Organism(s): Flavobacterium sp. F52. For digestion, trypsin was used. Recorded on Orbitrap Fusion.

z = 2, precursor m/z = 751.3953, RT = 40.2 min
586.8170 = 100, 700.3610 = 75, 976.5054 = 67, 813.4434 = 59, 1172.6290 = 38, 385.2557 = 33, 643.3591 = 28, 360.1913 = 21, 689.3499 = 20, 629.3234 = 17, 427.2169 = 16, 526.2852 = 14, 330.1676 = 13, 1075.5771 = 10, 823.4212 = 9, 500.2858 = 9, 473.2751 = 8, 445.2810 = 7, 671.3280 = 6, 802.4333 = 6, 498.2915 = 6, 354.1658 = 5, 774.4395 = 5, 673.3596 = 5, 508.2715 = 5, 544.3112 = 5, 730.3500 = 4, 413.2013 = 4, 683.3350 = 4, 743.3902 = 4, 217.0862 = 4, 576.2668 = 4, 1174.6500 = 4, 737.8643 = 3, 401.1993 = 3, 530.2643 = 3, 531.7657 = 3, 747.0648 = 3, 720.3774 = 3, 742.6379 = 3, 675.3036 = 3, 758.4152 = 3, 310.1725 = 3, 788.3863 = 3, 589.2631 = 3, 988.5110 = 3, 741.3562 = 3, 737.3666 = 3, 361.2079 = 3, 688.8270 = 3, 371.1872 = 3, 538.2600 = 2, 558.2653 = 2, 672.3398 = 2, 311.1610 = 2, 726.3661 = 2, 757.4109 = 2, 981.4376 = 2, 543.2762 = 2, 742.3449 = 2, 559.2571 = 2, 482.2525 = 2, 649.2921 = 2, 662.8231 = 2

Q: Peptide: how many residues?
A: 13 residues long.

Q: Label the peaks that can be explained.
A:
- 385.2557: y3 +PLR
- 500.2858: y4 +D
- 629.3234: y5 +E
- 700.3610: y6 +A
- 813.4434: y7 +I
- 976.5054: y8 +Y
- 1075.5771: y9 +V
- 1172.6290: y10 +P
- 586.8170: y10++
- 643.3591: y11++ +L
- 330.1676: b3 +TDL
- 427.2169: b4 +P
- 526.2852: b5 +V
- 689.3499: b6 +Y
- 802.4333: b7 +I
- 683.3350: y6-NH3
- 508.2715: b5-H2O
- 498.2915: a5
- 774.4395: a7
- 360.1913: int PVY
- 473.2751: int LPVY
- 544.3112: int PVYIA

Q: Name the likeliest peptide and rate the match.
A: TDLPVYIAEDPLR
Chance of being right: 99%
Also possible: -

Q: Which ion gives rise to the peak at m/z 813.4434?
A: That peak, m/z 813.4434, is y7: the last 7 residues (IAEDPLR), charge 1+.